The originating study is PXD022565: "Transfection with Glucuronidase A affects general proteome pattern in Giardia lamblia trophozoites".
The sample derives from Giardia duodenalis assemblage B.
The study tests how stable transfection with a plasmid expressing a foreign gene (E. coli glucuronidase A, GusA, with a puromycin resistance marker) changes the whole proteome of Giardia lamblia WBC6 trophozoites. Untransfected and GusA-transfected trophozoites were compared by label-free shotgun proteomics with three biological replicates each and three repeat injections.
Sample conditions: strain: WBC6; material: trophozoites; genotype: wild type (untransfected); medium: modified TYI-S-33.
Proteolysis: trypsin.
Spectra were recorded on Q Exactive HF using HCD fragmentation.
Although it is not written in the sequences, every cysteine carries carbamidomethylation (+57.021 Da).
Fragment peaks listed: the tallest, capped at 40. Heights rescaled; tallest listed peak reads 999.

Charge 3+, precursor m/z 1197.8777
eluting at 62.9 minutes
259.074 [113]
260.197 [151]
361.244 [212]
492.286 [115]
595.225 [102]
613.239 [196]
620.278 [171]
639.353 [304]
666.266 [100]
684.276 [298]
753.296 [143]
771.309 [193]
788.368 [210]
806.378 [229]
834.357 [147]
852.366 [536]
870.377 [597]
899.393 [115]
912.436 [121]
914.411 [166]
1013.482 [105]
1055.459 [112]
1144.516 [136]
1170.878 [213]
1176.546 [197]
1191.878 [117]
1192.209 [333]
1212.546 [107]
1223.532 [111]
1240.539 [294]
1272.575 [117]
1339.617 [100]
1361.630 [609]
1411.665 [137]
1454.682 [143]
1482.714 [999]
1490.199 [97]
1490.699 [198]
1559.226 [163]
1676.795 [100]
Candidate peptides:
#1 EM[Oxidation]AQHASVPCINALDDFGHPLQMVCDFMTIK (0.99)
Molecular formula: C154H239N41O48S5
Calculated mass: 3590.6125 Da
Explained intensity: 87%
Bond coverage: 16 of 30
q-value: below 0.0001
Precursor neutral mass: 3590.611 Da
Order not shown by the fragments: E1-H5, P9-I11, N12-D16, G18-H19, P20-L21, C25-D26, I30-K31
Assignments: 1482.714 -> y12, 1361.630 -> y23++, 870.377 -> b8, 852.366 -> b8-H2O, 1192.209 -> precursor-NH3+++, 639.353 -> y5, 684.276 -> b6, 1240.539 -> b11, 806.378 -> b8-CH4SO, 361.244 -> y3, 1490.699 -> y26++ iso1, 1176.546 -> y20++, 613.239 -> b5, 771.309 -> b7, 620.278 -> b6-CH4SO, 914.411 -> y7, 260.197 -> y2, 753.296 -> b7-H2O, 1454.682 -> y25++, 1144.516 -> y9, 912.436 -> y15++, 1191.878 -> precursor-H2O+++, 1272.575 -> y10, 492.286 -> y4, 259.074 -> b2-H2O, 1055.459 -> b19++, 1212.546 -> a11, 1013.482 -> y8, 595.225 -> b5-H2O, 1339.617 -> b24++, 666.266 -> b6-H2O, 1676.795 -> y14, 1490.199 -> y26++